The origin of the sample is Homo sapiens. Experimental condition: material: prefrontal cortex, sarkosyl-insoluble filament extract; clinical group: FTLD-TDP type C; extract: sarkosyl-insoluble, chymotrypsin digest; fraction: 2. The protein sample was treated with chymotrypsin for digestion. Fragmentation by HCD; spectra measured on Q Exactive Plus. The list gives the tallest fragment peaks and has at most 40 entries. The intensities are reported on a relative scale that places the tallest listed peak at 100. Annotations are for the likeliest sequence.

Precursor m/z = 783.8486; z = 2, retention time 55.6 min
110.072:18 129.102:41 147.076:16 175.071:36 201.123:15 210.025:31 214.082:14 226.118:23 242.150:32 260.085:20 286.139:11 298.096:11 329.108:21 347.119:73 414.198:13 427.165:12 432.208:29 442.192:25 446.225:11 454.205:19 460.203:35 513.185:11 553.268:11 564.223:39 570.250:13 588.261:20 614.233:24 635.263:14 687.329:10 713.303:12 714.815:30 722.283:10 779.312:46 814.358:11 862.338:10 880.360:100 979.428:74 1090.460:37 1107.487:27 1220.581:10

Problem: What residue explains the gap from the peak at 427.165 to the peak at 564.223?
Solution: It works out to 137.058, which fits histidine (H) (residue mass 137.059).

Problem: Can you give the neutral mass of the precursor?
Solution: 1565.683 Da [(m/z − 1.00728) × 2].

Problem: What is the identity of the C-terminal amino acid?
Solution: Phenylalanine, F.

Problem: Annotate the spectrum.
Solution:
110.072: Imm-H
147.076: a2
175.071: b2
201.123: internal VT
214.082: b3-H2O
242.150: internal LQ
260.085: internal SGD
286.139: internal GDL
298.096: internal HC(cam)
329.108: b4-H2O
347.119: b4
414.198: internal GDLQ
427.165: y3
432.208: a5
442.192: b5-H2O
460.203: b5
564.223: y4
570.250: b6-H2O
588.261: b6
635.263: y5
687.329: b7
779.312: y7
880.360: y8
979.428: y9
1090.460: y10-NH3
1107.487: y10
1220.581: y11

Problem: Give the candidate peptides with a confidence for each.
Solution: SSGDLQVTGSAHC(cam)TF
Probability: 0.99